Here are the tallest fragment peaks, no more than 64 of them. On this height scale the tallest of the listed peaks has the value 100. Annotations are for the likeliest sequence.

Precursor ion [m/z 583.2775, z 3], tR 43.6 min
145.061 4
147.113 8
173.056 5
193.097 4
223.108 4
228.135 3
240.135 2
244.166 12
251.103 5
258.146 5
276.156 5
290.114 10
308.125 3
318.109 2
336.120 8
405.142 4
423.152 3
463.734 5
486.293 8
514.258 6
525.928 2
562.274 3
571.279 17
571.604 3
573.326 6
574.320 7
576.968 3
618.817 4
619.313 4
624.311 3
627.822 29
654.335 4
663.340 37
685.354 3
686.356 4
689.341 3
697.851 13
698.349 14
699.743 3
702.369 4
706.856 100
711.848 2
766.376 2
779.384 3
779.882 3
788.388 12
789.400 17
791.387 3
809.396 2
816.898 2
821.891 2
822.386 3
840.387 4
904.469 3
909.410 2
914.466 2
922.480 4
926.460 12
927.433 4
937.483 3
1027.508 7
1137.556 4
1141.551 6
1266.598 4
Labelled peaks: a2 = 145.061, y1 = 147.113, b2 = 173.056, internal YS-CO = 223.108, internal LN = 228.135, internal YS = 251.103, y2-H2O = 258.146, y2 = 276.156, a3 = 308.125, b3-H2O = 318.109, b3 = 336.120, b4-H2O = 405.142, b4 = 423.152, y8^2 = 463.734, y4 = 486.293, y9^2 = 514.258, y14^3 = 525.928, y10-H2O^2 = 562.274, y10^2 = 571.279, y5 = 573.326, y11-H2O^2 = 618.817, y11-NH3^2 = 619.313, y11^2 = 627.822, y12-H2O^2 = 654.335, y12^2 = 663.340, y13-H2O^2 = 697.851, y13-NH3^2 = 698.349, y6 = 702.369, y13^2 = 706.856, y14-H2O^2 = 779.384, y14-NH3^2 = 779.882, y14^2 = 788.388, y7 = 789.400, y15^2 = 816.898, y8 = 926.460, y9 = 1027.508, y10 = 1141.551
Peptide: DGYSALNTHSESPLEK
Confidence in the match: 99%
Modified residues: none; Calculated mass: 1746.8061 Da; Share of listed intensity explained: 79%; Bond coverage: 14 of 15; Order taken from the database: P13-L14

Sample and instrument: The sample analysed here came from Cricetulus griseus. Cells treated briefly with cycloheximide, pelleted, RIPA lysis with sonication, semi-automated SP3 tryptic digestion; nano-LC C18 (50 cm PepMap) 140 min gradient, Orbitrap Eclipse positive-mode DDA with HCD, Orbitrap MS2. Experimental condition: strain: CHO-K1GS (non-antibody producing); material: cell pellet; medium: CD FortiCHO with 4 mM L-glutamine; treatment: cycloheximide before harvest; dose: 100 µg/ml for 5 min; time: 96 h (exponential phase). Protein digestion was performed with trypsin. Mass spectrometer Orbitrap Eclipse, fragmentation HCD.